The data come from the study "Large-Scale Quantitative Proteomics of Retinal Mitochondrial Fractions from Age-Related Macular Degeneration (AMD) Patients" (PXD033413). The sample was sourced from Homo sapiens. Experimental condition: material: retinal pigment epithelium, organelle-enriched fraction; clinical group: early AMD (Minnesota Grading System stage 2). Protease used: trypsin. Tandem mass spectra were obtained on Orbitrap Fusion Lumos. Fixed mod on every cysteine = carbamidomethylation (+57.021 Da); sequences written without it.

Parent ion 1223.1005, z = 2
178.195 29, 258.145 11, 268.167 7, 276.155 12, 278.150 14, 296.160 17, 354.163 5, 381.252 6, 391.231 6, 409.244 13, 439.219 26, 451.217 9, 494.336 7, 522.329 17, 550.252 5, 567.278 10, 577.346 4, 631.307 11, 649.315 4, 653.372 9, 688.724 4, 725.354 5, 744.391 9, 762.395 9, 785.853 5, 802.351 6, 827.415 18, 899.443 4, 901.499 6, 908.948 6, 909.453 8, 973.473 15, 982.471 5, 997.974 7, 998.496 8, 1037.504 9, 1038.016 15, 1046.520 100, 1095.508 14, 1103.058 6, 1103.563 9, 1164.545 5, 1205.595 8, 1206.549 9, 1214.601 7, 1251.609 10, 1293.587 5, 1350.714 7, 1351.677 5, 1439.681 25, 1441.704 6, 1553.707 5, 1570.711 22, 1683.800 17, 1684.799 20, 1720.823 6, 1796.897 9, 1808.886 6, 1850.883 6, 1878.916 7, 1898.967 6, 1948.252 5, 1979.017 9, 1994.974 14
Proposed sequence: [Gln->pyro-Glu]-QEIPPTLLMGMRPLCSAQYEK 0.99
PTMs: cyclisation to pyroglutamate on the N-terminus; Elemental formula: C107H173N27O32S3; Bonds covered: 13 of 20; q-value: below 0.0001; From protein: Palmitoyl thioesterase CPT1C (CPT1C, Q8TCG5); Position in protein: 289-309
Peak annotations:
| m/z | ion |
|---|---|
| 1046.520 | y18^2 |
| 439.219 | y3 |
| 1439.681 | y12 |
| 1570.711 | y13 |
| 1684.799 | y14 iso1 |
| 1683.800 | y14 |
| 522.329 | internal PPTLL |
| 296.160 | internal PPT |
| 1038.016 | y18-NH3^2 |
| 1095.508 | y9 |
| 278.150 | internal PPT-H2O |
| 1994.974 | y17 |
| 409.244 | internal IPPT |
| 276.155 | y2 |
| 631.307 | b6-H2O |
| 258.145 | y2-H2O |
| 567.278 | y4 |
| 1251.609 | y10 |
| 1103.563 | y19^2 iso1 |
| 1037.504 | y18-H2O^2 |
| 762.395 | b7 |
| 1796.897 | y15 |
| 451.217 | b4 |
| 744.391 | b7-H2O |
| 1214.601 | precursor-NH3^2 |
| 1350.714 | b12 |
| 1878.916 | b17 |
| 1103.058 | y19^2 |
| 1553.707 | y13-NH3 |
| 550.252 | y4-NH3 |
| 725.354 | y6 |
| 785.853 | y13^2 |
| 354.163 | b3 |
| 649.315 | b6 |